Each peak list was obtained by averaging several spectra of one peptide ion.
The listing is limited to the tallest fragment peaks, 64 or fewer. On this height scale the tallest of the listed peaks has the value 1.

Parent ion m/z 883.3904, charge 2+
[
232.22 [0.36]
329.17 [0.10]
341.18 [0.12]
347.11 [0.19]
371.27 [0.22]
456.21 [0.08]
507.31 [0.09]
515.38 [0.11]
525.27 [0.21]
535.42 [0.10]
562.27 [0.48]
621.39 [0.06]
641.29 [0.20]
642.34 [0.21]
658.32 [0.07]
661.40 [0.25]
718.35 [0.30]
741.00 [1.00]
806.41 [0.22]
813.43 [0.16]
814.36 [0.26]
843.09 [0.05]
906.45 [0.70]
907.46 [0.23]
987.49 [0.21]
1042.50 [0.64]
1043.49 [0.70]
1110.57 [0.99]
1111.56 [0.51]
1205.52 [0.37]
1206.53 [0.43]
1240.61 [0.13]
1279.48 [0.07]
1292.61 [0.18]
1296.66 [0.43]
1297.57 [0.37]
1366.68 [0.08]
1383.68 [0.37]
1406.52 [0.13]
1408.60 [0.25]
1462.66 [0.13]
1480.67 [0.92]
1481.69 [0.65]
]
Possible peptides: {"NGNPSGEGFTSGVTNN[Deamidated]GR": 0.98}
Modified residues: deamidation on N16 | Matched intensity: 61% | Cleavages seen: 10 of 17 | From protein: Outer membrane porin C (ompC, P06996) | Position in protein: 174-191
Ion assignments: 232.22 -> y2, 329.17 -> y3-H2O, 347.11 -> y3, 562.27 -> y5, 661.40 -> y6, 718.35 -> y7, 741.00 -> y15^2+, 906.45 -> y9, 907.46 -> y9 M+1, 1110.57 -> y11, 1111.56 -> y11 M+1, 1279.48 -> y13-NH3, 1296.66 -> y13, 1297.57 -> y13 M+1, 1366.68 -> y14-NH3, 1383.68 -> y14, 1462.66 -> y15-H2O, 1480.67 -> y15, 1481.69 -> y15 M+1

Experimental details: Sample organism: Escherichia coli. Fragmented using HCD. Expect fragment mass errors of up to 0.5 m/z.